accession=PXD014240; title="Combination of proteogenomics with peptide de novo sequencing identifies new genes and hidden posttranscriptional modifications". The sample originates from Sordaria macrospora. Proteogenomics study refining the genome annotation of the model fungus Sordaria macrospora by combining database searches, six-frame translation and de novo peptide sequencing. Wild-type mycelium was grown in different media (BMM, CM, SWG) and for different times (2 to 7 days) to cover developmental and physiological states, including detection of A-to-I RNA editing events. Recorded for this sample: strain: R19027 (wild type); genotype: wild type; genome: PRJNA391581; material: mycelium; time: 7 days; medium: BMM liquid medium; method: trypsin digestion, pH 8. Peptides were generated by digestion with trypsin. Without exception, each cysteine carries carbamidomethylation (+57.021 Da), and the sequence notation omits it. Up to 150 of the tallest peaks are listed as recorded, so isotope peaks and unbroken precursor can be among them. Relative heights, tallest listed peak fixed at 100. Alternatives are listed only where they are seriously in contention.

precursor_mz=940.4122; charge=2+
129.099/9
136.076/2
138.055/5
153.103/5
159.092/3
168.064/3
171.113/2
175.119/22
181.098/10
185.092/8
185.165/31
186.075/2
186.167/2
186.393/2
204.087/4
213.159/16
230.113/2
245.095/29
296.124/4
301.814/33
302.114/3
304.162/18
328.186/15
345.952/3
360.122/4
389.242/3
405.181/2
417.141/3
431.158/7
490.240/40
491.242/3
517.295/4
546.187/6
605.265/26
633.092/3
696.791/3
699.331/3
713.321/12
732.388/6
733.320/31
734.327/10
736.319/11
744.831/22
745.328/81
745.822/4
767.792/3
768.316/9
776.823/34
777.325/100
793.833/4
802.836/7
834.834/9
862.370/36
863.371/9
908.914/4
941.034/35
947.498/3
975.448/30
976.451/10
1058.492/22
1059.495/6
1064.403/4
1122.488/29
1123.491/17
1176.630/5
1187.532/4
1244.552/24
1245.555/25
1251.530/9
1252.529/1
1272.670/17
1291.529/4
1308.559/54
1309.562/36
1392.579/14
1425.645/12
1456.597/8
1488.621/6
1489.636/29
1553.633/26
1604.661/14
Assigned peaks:
175.12 → y1+ +R
304.16 → y2+ +E
490.24 → y3+ +W
605.27 → y4+ +D
733.32 → y5+ +Q
862.37 → y6+ +E
975.45 → y7+ +L
1122.49 → y8+ +M(+15.99)
1251.53 → y9+ +E
1308.56 → y10+ +G
776.82 → y12++ +PM(+15.99)
213.16 → b2+ +IV
328.19 → b3+ +D
1058.49 → y8-CH4SO+
1187.53 → y9-CH4SO+
1244.55 → y10-CH4SO+
1291.53 → y10-NH3+
768.32 → y12-NH3++
185.17 → a2+
302.11 → int. PM(+15.99)G
360.12 → int. DPM(+15.99)
417.14 → int. DPM(+15.99)G
431.16 → int. DWE
159.09 → W immonium
186.17 → a2+ isotope
491.24 → y3+ isotope
734.33 → y5+ isotope
863.37 → y6+ isotope
976.45 → y7+ isotope
1059.50 → y8-CH4SO+ isotope
1123.49 → y8+ isotope
1245.56 → y10-CH4SO+ isotope
1252.53 → y9+ isotope
1309.56 → y10+ isotope
Candidate: IVDPM(+15.99)GEM(+15.99)LEQDWER, probability 0.99
Explained intensity: 50%; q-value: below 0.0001; Protein match: Phosphoacetylglucosamine mutase (SMACR_05188, A0A8S8ZSI7); Residues: 81-95; Taxon: Sordaria macrospora; Stretches of unproven order: I1-V2, P4-M5